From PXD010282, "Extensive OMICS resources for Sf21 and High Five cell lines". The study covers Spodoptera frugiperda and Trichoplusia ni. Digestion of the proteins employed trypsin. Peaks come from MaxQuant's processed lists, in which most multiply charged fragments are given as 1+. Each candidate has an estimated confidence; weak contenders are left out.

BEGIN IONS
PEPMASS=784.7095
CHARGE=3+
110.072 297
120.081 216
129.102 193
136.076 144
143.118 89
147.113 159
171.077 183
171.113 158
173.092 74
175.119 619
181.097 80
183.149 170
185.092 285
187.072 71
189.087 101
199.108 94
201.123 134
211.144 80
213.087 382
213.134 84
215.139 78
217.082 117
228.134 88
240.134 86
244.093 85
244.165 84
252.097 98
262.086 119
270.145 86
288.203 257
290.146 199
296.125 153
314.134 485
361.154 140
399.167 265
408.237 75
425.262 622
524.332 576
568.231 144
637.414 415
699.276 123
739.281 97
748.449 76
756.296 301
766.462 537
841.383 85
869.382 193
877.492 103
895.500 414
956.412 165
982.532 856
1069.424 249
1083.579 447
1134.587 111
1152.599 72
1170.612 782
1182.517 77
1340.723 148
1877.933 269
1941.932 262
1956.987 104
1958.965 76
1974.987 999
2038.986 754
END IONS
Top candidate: DPTPPM[Oxidation]GNGEGLSTSEELVHLR
Confidence in the match: 0.99
Next best: none
Precursor error: +0.1 ppm
Matched intensity: 77%
Order not shown by the fragments: D1-P2, P5-E10
Assignments: 110.07 is imm. H | 143.12 is int(GL-CO) | 171.08 is int(ST-H2O) | 171.11 is int(GL) | 175.12 is y1+ | 181.10 is int(PT-H2O) | 185.09 is a2+ | 187.07 is int(GE) | 189.09 is int(ST) | 199.11 is int(PT) | 201.12 is int(LS) | 213.09 is b2+ | 213.13 is y3++ | 217.08 is int(SE) | 244.09 is int(GEG) | 288.20 is y2+ | 296.13 is b3-H2O+ | 314.13 is b3+ | 399.17 is int(PPM[Oxidation]G) | 408.24 is y3-NH3+ | 425.26 is y3+ | 524.33 is y4+ | 637.41 is y5+ | 748.45 is y6-H2O+ | 766.46 is y6+ | 877.49 is y7-H2O+ | 895.50 is y7+ | 982.53 is y8+ | 1069.42 is b11+ | 1083.58 is y9+ | 1152.60 is y10-H2O+ | 1170.61 is y10+ | 1182.52 is b12+ | 1340.72 is y12+ | 1877.93 is y18-CH4SO+ | 1941.93 is y18+ | 1974.99 is y19-CH4SO+ | 2038.99 is y19+